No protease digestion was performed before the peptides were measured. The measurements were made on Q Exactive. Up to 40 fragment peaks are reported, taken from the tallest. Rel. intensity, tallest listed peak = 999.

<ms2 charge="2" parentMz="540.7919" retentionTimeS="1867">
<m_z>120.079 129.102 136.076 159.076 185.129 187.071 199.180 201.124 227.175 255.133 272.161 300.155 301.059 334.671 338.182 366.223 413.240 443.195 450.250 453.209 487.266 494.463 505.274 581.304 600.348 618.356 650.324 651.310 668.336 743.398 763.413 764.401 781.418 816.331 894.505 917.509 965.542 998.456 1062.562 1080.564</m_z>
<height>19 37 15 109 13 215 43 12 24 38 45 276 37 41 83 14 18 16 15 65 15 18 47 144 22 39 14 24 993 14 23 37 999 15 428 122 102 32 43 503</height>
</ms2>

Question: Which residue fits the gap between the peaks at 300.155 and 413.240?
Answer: A gap of 113.085 fits leucine or isoleucine (L/I), residue mass 113.084.

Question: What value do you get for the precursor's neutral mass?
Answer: Take the m/z, subtract 1.00728, multiply what remains by 2, and you get 1079.569 Da.

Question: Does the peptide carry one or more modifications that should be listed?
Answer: No reportable modification.

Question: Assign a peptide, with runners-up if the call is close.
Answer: DALLSKDRY (confident)

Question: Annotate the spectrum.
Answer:
| m/z | ion |
|---|---|
| 136.076 | Y immonium |
| 159.076 | a2 |
| 185.129 | int AL |
| 187.071 | b2 |
| 199.180 | int LL-CO |
| 201.124 | int LS |
| 227.175 | int LL |
| 272.161 | a3 |
| 300.155 | b3 |
| 334.671 | y5++ |
| 338.182 | y2 |
| 413.240 | b4 |
| 450.250 | b8++ |
| 453.209 | y3 |
| 487.266 | int SKDR |
| 581.304 | y4 |
| 650.324 | y5-H2O |
| 651.310 | y5-NH3 |
| 668.336 | y5 |
| 743.398 | b7 |
| 763.413 | y6-H2O |
| 781.418 | y6 |
| 894.505 | y7 |
| 965.542 | y8 |
| 1080.564 | parent |

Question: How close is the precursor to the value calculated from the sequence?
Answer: The calculated m/z equals 540.7878; accordingly, the error equals +7.5 ppm.

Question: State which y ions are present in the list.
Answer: y2, y3, y4, y5, y6, y7 and y8.

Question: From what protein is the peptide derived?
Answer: DmX-like protein 2 (DMXL2, Q8TDJ6), residues 1152 to 1160.